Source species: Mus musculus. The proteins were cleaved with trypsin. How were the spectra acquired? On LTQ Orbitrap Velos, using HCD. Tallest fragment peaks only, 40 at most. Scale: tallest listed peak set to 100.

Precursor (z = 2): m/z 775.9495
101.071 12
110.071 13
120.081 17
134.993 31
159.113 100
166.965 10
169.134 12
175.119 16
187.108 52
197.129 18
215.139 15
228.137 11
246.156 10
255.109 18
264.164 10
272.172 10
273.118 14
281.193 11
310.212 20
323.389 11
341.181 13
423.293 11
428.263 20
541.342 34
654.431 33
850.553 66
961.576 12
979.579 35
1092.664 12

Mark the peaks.
101.071 (Imm-Q), 120.081 (Imm-F), 159.113 (a2), 169.134 (internal-PV-CO), 187.108 (b2), 197.129 (internal-PV), 215.139 (internal-TI), 255.109 (internal-GNT-H2O), 264.164 (y2-NH3), 273.118 (internal-GNT), 281.193 (y2), 310.212 (internal-PVI), 428.263 (y3), 541.342 (y4), 654.431 (y5), 850.553 (y7), 961.576 (y8-H2O), 1092.664 (y9)

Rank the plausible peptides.
  SVGNTIEPVILFQK[Label:13C(6)]	99%

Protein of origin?
Microtubule-associated protein 1B (Map1b, P14873), residues 401 to 414.

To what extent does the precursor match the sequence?
The calculated m/z equals 775.9478; accordingly, the error equals +2.1 ppm.